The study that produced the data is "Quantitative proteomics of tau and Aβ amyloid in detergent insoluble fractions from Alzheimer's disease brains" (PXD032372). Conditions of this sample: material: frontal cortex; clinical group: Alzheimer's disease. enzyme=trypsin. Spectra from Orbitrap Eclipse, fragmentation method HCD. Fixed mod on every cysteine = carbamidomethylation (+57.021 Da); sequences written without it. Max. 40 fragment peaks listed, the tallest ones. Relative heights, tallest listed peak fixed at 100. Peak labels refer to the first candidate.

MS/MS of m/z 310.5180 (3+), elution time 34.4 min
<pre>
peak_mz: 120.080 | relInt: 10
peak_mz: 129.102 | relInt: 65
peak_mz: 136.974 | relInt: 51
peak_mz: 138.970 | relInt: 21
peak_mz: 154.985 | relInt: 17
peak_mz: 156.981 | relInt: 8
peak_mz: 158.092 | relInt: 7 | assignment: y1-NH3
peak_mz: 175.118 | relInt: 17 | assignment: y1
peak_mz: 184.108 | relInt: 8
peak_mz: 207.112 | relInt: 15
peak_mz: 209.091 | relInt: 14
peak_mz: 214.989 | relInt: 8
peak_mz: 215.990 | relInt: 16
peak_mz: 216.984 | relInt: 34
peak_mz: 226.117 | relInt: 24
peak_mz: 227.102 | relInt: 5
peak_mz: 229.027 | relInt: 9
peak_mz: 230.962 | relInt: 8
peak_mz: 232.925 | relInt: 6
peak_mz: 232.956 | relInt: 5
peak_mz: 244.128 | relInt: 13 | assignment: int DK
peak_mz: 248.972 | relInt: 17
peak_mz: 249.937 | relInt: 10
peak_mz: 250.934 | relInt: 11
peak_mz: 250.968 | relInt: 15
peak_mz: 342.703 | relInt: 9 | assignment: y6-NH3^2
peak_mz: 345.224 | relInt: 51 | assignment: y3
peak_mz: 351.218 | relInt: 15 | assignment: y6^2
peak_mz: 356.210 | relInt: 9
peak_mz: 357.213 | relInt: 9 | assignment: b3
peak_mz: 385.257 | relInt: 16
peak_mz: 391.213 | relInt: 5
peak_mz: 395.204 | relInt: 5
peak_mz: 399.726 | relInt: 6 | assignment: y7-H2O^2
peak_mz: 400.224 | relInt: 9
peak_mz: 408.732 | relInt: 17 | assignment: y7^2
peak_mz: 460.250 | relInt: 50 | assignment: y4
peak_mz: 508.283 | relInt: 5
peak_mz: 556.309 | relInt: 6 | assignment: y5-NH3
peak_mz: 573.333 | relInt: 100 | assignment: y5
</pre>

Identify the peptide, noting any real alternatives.
LDKLDGLR
Confidence in the match: confident

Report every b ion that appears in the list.
b3.

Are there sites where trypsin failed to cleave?
Missed cleavage count: 1; located after K3.

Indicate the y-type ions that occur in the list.
y1, y3, y4, y5, y6 and y7.

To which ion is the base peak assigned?
Peak m/z 573.333 -> y5: the last 5 residues (LDGLR), charge 1+.